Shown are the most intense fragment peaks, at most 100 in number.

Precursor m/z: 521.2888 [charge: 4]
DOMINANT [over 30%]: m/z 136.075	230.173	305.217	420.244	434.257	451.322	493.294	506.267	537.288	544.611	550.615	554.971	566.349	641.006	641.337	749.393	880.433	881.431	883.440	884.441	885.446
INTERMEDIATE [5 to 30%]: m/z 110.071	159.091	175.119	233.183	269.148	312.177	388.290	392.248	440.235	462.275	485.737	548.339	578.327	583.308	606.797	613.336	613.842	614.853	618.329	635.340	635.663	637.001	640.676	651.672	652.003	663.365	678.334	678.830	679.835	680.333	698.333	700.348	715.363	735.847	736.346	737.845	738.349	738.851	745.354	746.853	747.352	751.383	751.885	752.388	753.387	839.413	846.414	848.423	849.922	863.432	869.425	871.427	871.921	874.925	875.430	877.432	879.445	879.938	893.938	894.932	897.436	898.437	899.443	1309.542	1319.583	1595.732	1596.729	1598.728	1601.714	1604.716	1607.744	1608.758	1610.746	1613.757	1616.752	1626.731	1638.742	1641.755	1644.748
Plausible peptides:
1) [TMTpro]-DYDRDK[TMTpro]DDK[TMTpro] 98%
Modifications: a TMTpro tag on the N-terminus, a TMTpro tag on K6 and a TMTpro tag on K9
Precursor error: +2.4 ppm
Matched intensity: 23%
Cleavages seen: 6 of 8
From protein: Reticulocalbin-1 (RCN1, Q15293)
Measured neutral mass: 2081.126 Da
Residues whose order the peaks leave open: D5-D7
Identified fragments: 451.322 [y1]; 566.349 [y2]; 614.853 [y5²⁺]; 462.275 [y6³⁺]; 554.971 [y8³⁺]; 420.244 [b1]; 583.308 [b2]; 698.333 [b3]; 506.267 [b7³⁺]; 544.611 [b8³⁺]; 548.339 [y2-H2O]; 663.365 [y3-H2O]; 392.248 [a1]; 136.075 [imm. Y]; 305.217 [cleaved tag]
Likely co-fragmented peptide: [TMTpro]-SWGNNYPQHR, 3+, precursor 521.60. Ions: 175.119 [y1]; 312.177 [y2]; 440.235 [y3]; 537.288 [y4]; 578.327 [b2]; 749.393 [b4]; 863.432 [b5]

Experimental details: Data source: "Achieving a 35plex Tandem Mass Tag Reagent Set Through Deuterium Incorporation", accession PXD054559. Sample source (organism): Homo sapiens. Recorded for this sample: material: cells. Enzyme used for proteolysis: trypsin. Fragmentation method: HCD.